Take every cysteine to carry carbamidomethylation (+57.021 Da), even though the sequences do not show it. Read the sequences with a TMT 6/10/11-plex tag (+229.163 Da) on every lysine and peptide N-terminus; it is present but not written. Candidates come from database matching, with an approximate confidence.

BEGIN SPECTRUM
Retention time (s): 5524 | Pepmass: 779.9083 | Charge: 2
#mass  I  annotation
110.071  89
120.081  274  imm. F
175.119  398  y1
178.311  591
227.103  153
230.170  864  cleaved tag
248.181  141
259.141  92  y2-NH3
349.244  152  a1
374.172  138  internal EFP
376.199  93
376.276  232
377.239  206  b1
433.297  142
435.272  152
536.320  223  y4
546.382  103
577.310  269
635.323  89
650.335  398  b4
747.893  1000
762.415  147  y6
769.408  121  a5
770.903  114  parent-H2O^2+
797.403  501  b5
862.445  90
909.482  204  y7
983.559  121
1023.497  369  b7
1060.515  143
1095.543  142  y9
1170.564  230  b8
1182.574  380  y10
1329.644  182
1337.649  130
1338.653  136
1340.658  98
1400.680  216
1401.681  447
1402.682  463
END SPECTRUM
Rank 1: FSGEFPEFITR, probability 99%
Modifications: only the fixed ones; Error: -0.6 ppm; Explained intensity: 49%; Backbone bonds with an ion: 7 of 10; Measured neutral mass: 1557.802 Da; Stretches of unproven order: G3-E4, P6-E7, I9-T10

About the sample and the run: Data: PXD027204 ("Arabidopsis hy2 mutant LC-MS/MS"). The biological source of the sample is Arabidopsis thaliana. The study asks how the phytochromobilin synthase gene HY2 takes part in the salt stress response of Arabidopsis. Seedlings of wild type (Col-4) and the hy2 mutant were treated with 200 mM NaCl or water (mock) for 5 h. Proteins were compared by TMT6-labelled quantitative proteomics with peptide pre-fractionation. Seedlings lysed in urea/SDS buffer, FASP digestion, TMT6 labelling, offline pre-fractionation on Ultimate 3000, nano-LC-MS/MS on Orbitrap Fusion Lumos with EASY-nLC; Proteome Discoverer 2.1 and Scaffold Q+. Recorded for this sample: strain: Col-4; material: seedlings; genotype: wild type; medium: half-strength Murashige and Skoog, 1% sucrose, agar; fraction: 5. Digested with trypsin. Instrument = Orbitrap Fusion Lumos; fragmentation = HCD.